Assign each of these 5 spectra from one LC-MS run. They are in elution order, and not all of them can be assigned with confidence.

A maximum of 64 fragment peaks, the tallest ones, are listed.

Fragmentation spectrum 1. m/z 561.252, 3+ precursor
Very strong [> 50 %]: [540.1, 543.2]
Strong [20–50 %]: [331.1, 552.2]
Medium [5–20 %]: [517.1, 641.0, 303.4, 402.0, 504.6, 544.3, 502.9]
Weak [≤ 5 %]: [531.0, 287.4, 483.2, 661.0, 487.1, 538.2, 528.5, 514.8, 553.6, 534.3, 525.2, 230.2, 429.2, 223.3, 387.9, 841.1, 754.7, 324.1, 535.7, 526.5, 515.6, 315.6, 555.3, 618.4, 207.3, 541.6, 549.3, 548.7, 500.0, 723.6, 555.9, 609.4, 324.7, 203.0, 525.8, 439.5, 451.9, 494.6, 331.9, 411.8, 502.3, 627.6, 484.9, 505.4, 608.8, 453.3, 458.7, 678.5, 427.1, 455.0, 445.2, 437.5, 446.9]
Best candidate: (+229.16)-GDM(+15.99)EQNDSDNRR
Estimated probability: 30%
Other candidates: n/a
Annotation: 543.2 y4-NH3+ | 331.1 y2+ | 641.0 y10++ | 402.0 b2+ | 544.3 y4-NH3+ isotope

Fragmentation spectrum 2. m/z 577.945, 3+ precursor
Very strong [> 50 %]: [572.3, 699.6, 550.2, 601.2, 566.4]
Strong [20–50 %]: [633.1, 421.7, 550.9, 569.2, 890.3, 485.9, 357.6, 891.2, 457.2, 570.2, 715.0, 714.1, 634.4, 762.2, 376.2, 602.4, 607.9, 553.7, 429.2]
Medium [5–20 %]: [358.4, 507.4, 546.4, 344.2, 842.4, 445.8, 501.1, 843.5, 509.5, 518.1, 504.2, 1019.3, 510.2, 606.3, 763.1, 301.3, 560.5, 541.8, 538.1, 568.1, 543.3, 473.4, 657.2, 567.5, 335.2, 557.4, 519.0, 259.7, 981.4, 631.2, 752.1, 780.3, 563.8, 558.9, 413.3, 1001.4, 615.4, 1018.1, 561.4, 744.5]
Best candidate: (+229.16)-ENQLQQEDPMDR
Estimated probability: 99%
Other candidates: n/a
Modified residues: a TMT 6/10/11-plex tag on the N-terminus | Residues the ladder does not order: E1-Q3, P9-R12
Annotation: 550.2 b7++ | 601.2 b3+ | 566.4 y9++ | 633.1 y5+ | 890.3 y7+ | 485.9 b6++ | 762.2 y6+ | 602.4 b3+ isotope | 607.9 b8++ | 842.4 b5+ | 445.8 y7++ | 509.5 y8++ | 518.1 y4+ | 763.1 y6+ isotope | 259.7 y4++

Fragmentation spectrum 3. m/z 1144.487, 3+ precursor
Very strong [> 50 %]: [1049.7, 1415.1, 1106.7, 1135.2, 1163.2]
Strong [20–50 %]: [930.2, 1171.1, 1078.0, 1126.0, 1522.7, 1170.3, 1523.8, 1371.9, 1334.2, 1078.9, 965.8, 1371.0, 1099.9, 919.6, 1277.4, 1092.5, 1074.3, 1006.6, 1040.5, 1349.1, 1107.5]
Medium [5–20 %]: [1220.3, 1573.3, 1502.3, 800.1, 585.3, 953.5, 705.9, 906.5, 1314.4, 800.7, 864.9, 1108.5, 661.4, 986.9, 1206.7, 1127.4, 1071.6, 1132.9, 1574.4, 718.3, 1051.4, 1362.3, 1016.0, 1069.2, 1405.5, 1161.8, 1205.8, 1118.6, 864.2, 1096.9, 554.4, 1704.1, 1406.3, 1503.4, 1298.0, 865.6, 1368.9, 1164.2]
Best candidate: (+42.01)-ADSASESDTDAAGGGPAAMQSSC(+57.02)SATSGGSGGGGGGK(+229.16)
Estimated probability: 99%
Other candidates: n/a
Modified residues: acetylation on the N-terminus, carbamidomethylation on C23 and a TMT 6/10/11-plex tag on K37 | Residues the ladder does not order: A1-S7, D8-T9, D10-A11, P16-A17, Q20-S24, G28-S30, G32-K37
Annotation: 1049.7 y22++ | 1106.7 y24++ | 1135.2 y25++ | 1163.2 b25++ | 930.2 y19++ | 1078.0 y23++ | 1126.0 y25-H2O++ | 1170.3 y26++ | 1371.9 y30++ | 965.8 y20++ | 919.6 y10+ | 1277.4 b14+ | 1092.5 b11+ | 1074.3 b11-H2O+ | 1006.6 y11+ | 585.3 b6-H2O+ | 906.5 b9+ | 1314.4 y29++ or b29++ | 864.9 y18++ | 661.4 y6+ | 1127.4 b24++ | 718.3 y7+ | 1118.6 b24-H2O++ | 554.4 y12++

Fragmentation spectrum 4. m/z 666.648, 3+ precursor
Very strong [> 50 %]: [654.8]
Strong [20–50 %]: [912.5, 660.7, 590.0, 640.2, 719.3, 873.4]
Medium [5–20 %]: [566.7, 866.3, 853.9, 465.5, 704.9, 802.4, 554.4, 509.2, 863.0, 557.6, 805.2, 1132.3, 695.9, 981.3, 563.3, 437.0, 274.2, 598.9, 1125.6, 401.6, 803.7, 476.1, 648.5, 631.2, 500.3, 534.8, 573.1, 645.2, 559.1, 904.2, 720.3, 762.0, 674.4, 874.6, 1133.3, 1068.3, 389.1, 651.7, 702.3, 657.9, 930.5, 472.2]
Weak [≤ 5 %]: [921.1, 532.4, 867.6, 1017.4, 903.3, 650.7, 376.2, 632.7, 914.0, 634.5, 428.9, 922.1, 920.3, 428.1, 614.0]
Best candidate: (+229.16)-ELSDQAGSDFENSDVR
Estimated probability: 99%
Other candidates: n/a
Modified residues: a TMT 6/10/11-plex tag on the N-terminus | Residues the ladder does not order: E1-L2
Annotation: 912.5 b15++ | 660.7 precursor-H2O+++ | 640.2 b10++ | 719.3 y6+ | 873.4 b6+ | 566.7 b9++ | 866.3 y7+ | 853.9 b14-H2O++ | 704.9 b11++ | 802.4 b5+ | 554.4 y10-H2O++ | 509.2 b8++ | 863.0 b14++ | 557.6 b9-H2O++ | 805.2 b13++ | 1132.3 b9+ | 695.9 b11-H2O++ | 981.3 y8+ | 563.3 y10++ | 274.2 y2+ | 598.9 y11++ | 1125.6 y10+ | 476.1 y4+ | 534.8 y9++ | 573.1 y5-NH3+ | 559.1 b3+ | 762.0 b12++ | 674.4 b4+ | 874.6 b6+ isotope | 1133.3 b9+ isotope | 1068.3 y9+ | 389.1 y3+ | 702.3 y6-NH3+ | 930.5 b7+ | 472.2 b2+ | 1017.4 b8+

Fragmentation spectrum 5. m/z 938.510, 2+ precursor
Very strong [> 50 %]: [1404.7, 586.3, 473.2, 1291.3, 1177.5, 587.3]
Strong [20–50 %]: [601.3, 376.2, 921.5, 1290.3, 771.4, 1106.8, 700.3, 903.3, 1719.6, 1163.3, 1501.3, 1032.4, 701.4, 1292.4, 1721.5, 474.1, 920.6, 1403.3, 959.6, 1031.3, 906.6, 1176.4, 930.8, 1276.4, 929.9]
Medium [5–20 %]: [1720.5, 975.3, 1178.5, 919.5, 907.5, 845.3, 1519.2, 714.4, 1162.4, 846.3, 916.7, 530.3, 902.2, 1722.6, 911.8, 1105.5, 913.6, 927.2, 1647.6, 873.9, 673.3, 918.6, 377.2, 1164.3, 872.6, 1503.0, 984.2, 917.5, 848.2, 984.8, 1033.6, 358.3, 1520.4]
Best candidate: (+229.16)-QDGAVAMEMQPLK(+229.16)
Estimated probability: 99%
Other candidates: n/a
Modified residues: a TMT 6/10/11-plex tag on the N-terminus and a TMT 6/10/11-plex tag on K13 | Residues the ladder does not order: M7-E8, P11-L12
Annotation: 586.3 y3+ | 473.2 b2+ | 601.3 b4+ | 376.2 y1+ | 771.4 b6+ | 700.3 b5+ | 474.1 b2+ isotope | 1031.3 b8+ | 714.4 y4+ | 1162.4 b9+ | 530.3 b3+ | 1105.5 y7+ | 377.2 y1+ isotope | 358.3 b1+

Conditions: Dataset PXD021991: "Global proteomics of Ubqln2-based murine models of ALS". The study's record names Homo sapiens and Mus musculus. Conditions of this sample: material: hippocampus; tmt channels: Ubqln2 knockout and wild type littermates mixed; method: TMT10-plex SPS-MS3, Orbitrap Fusion; fraction: 4. Cleaved with trypsin. Precursors were fragmented using CID. Low-resolution MS/MS; allow 0.5 m/z on fragment masses.